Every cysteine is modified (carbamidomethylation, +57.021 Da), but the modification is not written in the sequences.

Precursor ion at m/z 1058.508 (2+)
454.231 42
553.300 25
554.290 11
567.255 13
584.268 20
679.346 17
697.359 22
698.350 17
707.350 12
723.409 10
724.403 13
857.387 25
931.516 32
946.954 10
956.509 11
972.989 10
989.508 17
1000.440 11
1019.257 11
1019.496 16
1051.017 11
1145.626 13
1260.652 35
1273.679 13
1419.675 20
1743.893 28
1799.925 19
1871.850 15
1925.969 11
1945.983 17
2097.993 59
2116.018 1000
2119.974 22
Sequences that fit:
1. GDSGGPLLCN[Deamidated]NVAHGIVSYGK	low, 55%
2. GDSGGPLLCNN[Deamidated]VAHGIVSYGK	very low, 30%
Observed mass: 2115.001 Da
Fragment matches (top candidate): 454.231 y4; 553.300 y5; 584.268 b7; 679.346 b8-H2O; 697.359 b8; 723.409 y7; 857.387 b9; 931.516 y9; 1419.675 y13; 1799.925 y17; 1925.969 y19-H2O; 2116.018 p

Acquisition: Sample species: Homo sapiens. Peptides were produced with trypsin as the protease. These spectra were measured on timsTOF Pro. Multiply charged fragments may be listed at their singly charged m/z, since the data were charge-deconvoluted.